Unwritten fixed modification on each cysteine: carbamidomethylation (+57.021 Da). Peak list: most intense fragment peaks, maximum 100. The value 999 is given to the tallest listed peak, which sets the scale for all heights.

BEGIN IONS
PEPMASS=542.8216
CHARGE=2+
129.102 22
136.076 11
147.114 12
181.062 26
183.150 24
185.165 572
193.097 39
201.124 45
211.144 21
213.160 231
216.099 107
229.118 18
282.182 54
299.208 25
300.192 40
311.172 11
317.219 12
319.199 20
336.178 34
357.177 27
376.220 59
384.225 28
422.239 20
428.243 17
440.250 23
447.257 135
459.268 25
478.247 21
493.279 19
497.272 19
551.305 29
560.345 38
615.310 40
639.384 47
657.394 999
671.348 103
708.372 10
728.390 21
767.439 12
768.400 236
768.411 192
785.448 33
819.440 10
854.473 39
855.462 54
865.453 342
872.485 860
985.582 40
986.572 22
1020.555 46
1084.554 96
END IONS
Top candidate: VISQPIAGTAK, high
Modifications: none; Chemical formula: C48H85N13O15; Theoretical neutral mass: 1083.6288 Da; Precursor mass error: -0.1 ppm; Explained intensity: 70%; Cleavages seen: 8 of 10; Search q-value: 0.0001; Source protein: Nucleosome-remodeling factor subunit NURF301 isoform X1 (LOC113508019, A0A7E5X274); Protein's organism: Trichoplusia ni; Observed mass: 1083.629 Da; Order not fixed by the main ion series: V1-I2, T9-A10
Peak annotations: 129.10 y1-18 | 147.11 y1 | 183.15 int. PI-28 | 185.17 a2 | 201.12 y2-17 | 211.14 int. PI | 213.16 b2 | 216.10 int. SQ | 282.18 b3-18 | 300.19 b3 | 319.20 y3 | 376.22 y4 | 384.23 y8-18^2 | 440.25 int. PIAGT | 447.26 y5 | 560.35 y6 | 639.38 y7-18 | 657.39 y7 | 767.44 y8-18 | 785.45 y8 | 854.47 y9-18 | 855.46 y9-17 | 872.49 y9

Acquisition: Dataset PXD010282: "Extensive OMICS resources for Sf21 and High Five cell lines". Organisms in this study: Spodoptera frugiperda and Trichoplusia ni. Sample details: strain: High Five; material: cells; extract: tryptic peptides, high pH reversed-phase prefractionated; method: MaxQuant Andromeda peak list, HCD FTMS. Digest: trypsin. Multiply charged fragments may be listed at their singly charged m/z, since the data were charge-deconvoluted.